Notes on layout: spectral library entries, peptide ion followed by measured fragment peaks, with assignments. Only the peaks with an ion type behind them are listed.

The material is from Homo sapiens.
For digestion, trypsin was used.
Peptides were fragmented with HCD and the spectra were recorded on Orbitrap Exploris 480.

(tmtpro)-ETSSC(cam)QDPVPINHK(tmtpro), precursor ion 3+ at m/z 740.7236
• 110.071 → 18 "Imm-H"
• 169.133 → 31 "internal PV-CO"
• 183.149 → 34 "internal PI-CO"
• 197.128 → 9 "internal PV"
• 211.144 → 17 "internal PI"
• 224.114 → 6 "internal NH-CO"
• 244.093 → 14 "internal QD"
• 248.070 → 7 "internal SC(cam)"
• 252.109 → 11 "internal NH"
• 289.097 → 8 "internal C(cam)Q"
• 294.693 → 25 "y2(2+)"
• 305.214 → 22 "intact tag"
• 325.187 → 21 "internal PIN"
• 343.201 → 15 "y3-NH3(2+)"
• 351.714 → 38 "y3(2+)"
• 404.123 → 15 "internal C(cam)QD"
• 408.256 → 8 "y4(2+)"
• 434.256 → 39 "b1"
• 448.269 → 10 "y5-NH3(2+)"
• 451.320 → 78 "y1"
• 456.783 → 66 "y5(2+)"
• 462.245 → 7 "internal PINH"
• 535.305 → 26 "b2"
• 588.379 → 51 "y2"
• 604.326 → 11 "b3-H2O"
• 622.337 → 39 "b3"
• 681.374 → 9 "a4"
• 685.395 → 9 "y3-NH3"
• 691.358 → 21 "b4-H2O"
• 702.422 → 42 "y3"
• 709.369 → 49 "b4"
• 815.506 → 12 "y4"
• 841.404 → 11 "a5"
• 851.389 → 6 "b5-H2O"
• 869.399 → 29 "b5"
• 895.533 → 10 "y5-NH3"
• 912.558 → 71 "y5"
• 969.463 → 7 "a6"
• 997.458 → 18 "b6"
• 1094.475 → 10 "b7-H2O"
• 1108.681 → 7 "y7"
• 1112.485 → 100 "b7"
• 1209.539 → 7 "b8"
• 1308.606 → 12 "b9"
Chance of being right: 0.99

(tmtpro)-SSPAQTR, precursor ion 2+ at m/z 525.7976
• 112.087 → 19 "Imm-R-NH3"
• 158.092 → 34 "y1-NH3"
• 175.119 → 100 "y1"
• 256.129 → 7 "internal SPA"
• 259.140 → 21 "y2-NH3"
• 276.166 → 14 "y2"
• 297.155 → 35 "internal PAQ"
• 305.214 → 9 "intact tag"
• 384.188 → 7 "internal SPAQ"
• 387.198 → 9 "y3-NH3"
• 392.246 → 17 "b1"
• 398.203 → 9 "internal PAQT"
• 404.225 → 7 "y3"
• 451.283 → 5 "a2"
• 461.268 → 16 "b2-H2O"
• 479.278 → 59 "b2"
• 516.791 → 7 "precursor-H2O(2+)"
• 555.288 → 31 "y5-NH3"
• 572.315 → 34 "y5"
• 619.373 → 19 "a4"
• 642.319 → 12 "y6-NH3"
• 647.368 → 47 "b4"
• 659.347 → 16 "y6"
• 747.431 → 6 "a5"
• 775.426 → 15 "b5"
Chance of being right: 0.98

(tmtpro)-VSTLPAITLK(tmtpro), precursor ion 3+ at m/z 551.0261
• 141.102 → 24 "internal PA-CO"
• 169.097 → 51 "internal PA"
• 187.144 → 20 "internal TL-CO"
• 197.128 → 4 "internal TL-H2O"
• 215.139 → 7 "internal TL"
• 282.181 → 8 "internal LPA"
• 305.214 → 12 "intact tag"
• 376.288 → 6 "a1"
• 383.229 → 4 "internal TLPA"
• 404.283 → 24 "b1"
• 451.320 → 87 "y1"
• 473.304 → 4 "b2-H2O"
• 491.315 → 16 "b2"
• 564.367 → 7 "a3"
• 564.403 → 39 "y2"
• 574.352 → 33 "b3-H2O"
• 592.362 → 68 "b3"
• 647.440 → 3 "y3-H2O"
• 665.451 → 44 "y3"
• 677.452 → 17 "a4"
• 687.436 → 20 "b4-H2O"
• 705.446 → 100 "b4"
• 760.525 → 2 "y4-H2O"
• 778.536 → 8 "y4"
• 802.496 → 3 "b5"
• 845.541 → 5 "a6"
• 849.572 → 4 "y5"
• 873.536 → 29 "b6"
• 946.627 → 2 "y6"
• 1069.660 → 2 "b8-H2O"
Chance of being right: 0.99